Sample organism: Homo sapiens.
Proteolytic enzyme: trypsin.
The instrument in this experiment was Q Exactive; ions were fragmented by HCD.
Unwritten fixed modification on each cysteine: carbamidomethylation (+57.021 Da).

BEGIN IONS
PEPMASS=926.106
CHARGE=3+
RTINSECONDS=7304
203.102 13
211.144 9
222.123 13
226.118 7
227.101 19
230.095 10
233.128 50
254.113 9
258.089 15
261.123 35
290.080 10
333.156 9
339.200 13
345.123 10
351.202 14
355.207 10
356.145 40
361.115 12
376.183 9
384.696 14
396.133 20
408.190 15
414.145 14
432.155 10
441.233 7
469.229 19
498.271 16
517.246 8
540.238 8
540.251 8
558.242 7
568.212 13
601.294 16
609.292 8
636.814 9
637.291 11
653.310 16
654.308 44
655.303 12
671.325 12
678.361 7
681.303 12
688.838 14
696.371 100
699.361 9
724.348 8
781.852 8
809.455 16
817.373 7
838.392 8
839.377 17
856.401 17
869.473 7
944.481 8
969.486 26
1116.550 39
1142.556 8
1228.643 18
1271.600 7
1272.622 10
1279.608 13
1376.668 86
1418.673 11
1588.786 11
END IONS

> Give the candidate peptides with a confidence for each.
  TTPEEIANPCSSIPYFCLPTFGFK	0.99

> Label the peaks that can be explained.
| m/z | ion |
|---|---|
| 351.202 | y3 |
| 498.271 | y4 |
| 696.371 | y6 |
| 809.455 | y7 |
| 969.486 | y8 |
| 1116.550 | y9 |
| 1279.608 | y10 |
| 1376.668 | y11 |
| 688.838 | y11^2 |
| 203.102 | b2 |
| 558.242 | b5 |
| 671.325 | b6 |
| 856.401 | b8 |
| 678.361 | y6-H2O |
| 653.310 | b6-H2O |
| 724.348 | b7-H2O |
| 838.392 | b8-H2O |
| 839.377 | b8-NH3 |
| 211.144 | internal IP |
| 227.101 | internal PE |
| 230.095 | internal PC-CO |
| 233.128 | internal PY-CO |
| 258.089 | internal PC |
| 261.123 | internal PY |
| 345.123 | internal PCS |
| 356.145 | internal PEE |
| 408.190 | internal PYF |
| 432.155 | internal PCSS |
| 469.229 | internal PEEI |
| 654.308 | internal PEEIAN |
| 681.303 | internal PYFCL |

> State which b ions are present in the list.
b2, b5, b6 and b8.

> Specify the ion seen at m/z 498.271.
m/z 498.271 is y4: the last 4 residues (FGFK), charge 1+.

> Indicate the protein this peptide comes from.
Integrin beta-6 (ITGB6, P18564), residues 188 to 211.

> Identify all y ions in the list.
y3, y4, y6, y7, y8, y9, y10 and y11.